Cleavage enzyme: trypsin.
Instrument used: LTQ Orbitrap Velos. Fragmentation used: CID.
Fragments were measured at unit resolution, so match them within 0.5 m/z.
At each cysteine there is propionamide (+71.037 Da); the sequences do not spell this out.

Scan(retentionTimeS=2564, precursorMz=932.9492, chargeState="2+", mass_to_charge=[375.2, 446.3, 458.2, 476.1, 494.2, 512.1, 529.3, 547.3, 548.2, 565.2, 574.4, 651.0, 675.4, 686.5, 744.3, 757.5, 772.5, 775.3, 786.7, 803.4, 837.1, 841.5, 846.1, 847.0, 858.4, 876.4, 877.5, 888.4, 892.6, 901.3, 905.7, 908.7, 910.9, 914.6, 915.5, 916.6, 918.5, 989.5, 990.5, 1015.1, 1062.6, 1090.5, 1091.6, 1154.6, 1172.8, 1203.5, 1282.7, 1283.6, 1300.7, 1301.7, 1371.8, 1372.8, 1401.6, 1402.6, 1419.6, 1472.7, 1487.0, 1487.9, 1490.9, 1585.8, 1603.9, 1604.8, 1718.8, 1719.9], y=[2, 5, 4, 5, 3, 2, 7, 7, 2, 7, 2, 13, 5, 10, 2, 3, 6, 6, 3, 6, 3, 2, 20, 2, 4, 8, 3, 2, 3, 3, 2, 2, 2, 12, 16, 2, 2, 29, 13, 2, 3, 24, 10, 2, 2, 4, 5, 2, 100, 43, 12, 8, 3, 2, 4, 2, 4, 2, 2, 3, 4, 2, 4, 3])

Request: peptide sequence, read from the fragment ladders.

The 2+ precursor at m/z 932.9492 corresponds to a neutral mass of 1863.884 Da.

Beginning at water plus a proton (19.018), read the y ions from the C-terminus:
y(n) 375.2: +356.2 = a gap, not read here
y(n) 446.3: +71.1 = A
y(n) 574.4: +128.1 = K/Q
y(n) 675.4: +101.0 = T
y(n) 803.4: +128.0 = K/Q
y(n) 989.5: +186.1 = possibly W, or A + D, or E + G, or S + V
y(n) 1090.5: +101.0 = T
y(n) 1203.5: +113.0 = L/I
y(n) 1300.7: +97.2 = P
y(n) 1371.8: +71.1 = A
Remainder from the last y ion to MH+: 493.1 = a gap, not read here

b series, N-terminal end first, starting from the mass of a proton (1.007):
b(n) 494.2: +493.2 = a gap, not read here
b(n) 565.2: +71.0 = A
b(n) 775.3: +210.1 = possibly L/I + P
b(n) 876.4: +101.1 = T
b(n) 1062.6: +186.2 = possibly W, or A + D, or E + G, or S + V
b(n) 1419.6: +357.0 = a gap, not read here
b(n) 1603.9: +184.3 = possibly A + L/I, or P + S
b(n) 1718.8: +114.9 = D
MH+ minus water minus the last b ion: 128.1 = K/Q

Between the cleavages of b 1603.9 and y 375.2, by the precursor mass: 113.2 = L/I

Sequence with mass gaps: [gap 493.2]APLT[gap 186.2](K/Q)T(K/Q)ALD(K/Q). L = Leu or Ile.

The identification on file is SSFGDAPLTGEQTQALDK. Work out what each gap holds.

The gap of 493.2 is SSFGD, calculated 493.181.
The gap of 186.2 is GE, calculated 186.064.
The peptide's calculated mass is 1863.885 Da.

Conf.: 99%
Ions assigned: y(3) = 375.2, y(4) = 446.3, b(5)-H2O = 476.1, b(5) = 494.2, b(6)-H2O = 547.3, b(6) = 565.2, y(5) = 574.4, y(12) 2+ = 651.0, y(6) = 675.4, y(13) 2+ = 686.5, b(8)-H2O = 757.5, y(15) 2+ = 772.5, b(8) = 775.3, y(7) = 803.4, y(16) 2+ = 846.1, b(9)-H2O = 858.4, b(9) = 876.4, b(9) isotope = 877.5, y(8)-NH3 or b(10)-H2O = 915.5, y(9) = 989.5, y(9) isotope = 990.5, b(11) = 1062.6, y(10) = 1090.5, y(10) isotope = 1091.6, y(11) = 1203.5, y(12)-H2O = 1282.7, y(12) = 1300.7, y(12) isotope = 1301.7, y(13) = 1371.8, y(13) isotope = 1372.8, b(14)-H2O = 1401.6, b(14) = 1419.6, b(15)-H2O = 1472.7, b(16)-H2O = 1585.8, b(16) = 1603.9, b(16) isotope = 1604.8, b(17) = 1718.8, b(17) isotope = 1719.9